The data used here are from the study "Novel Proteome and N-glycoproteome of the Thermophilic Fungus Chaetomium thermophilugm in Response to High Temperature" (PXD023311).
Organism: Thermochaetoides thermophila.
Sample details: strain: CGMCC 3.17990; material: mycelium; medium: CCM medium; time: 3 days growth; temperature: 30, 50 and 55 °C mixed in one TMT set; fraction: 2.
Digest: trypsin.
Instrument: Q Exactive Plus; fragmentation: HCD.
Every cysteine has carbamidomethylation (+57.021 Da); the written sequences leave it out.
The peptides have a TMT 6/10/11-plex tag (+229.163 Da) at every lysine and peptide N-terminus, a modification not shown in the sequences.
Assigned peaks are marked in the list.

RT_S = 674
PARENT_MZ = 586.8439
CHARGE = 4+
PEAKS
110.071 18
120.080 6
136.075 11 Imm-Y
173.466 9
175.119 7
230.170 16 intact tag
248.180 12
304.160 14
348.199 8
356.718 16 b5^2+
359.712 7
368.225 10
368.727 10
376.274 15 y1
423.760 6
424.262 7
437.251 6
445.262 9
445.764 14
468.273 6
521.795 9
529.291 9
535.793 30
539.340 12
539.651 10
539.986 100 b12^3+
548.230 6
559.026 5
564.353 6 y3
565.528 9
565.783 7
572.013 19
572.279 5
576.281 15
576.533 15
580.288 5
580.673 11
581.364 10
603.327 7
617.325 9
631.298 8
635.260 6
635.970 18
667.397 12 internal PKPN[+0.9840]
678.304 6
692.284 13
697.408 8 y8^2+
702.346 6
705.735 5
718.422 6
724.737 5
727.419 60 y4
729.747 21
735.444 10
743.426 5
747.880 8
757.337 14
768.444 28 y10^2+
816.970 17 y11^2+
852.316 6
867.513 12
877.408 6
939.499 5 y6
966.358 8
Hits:
#1 TAPGRPAAPKPN[+0.9840]YTSK (0.75)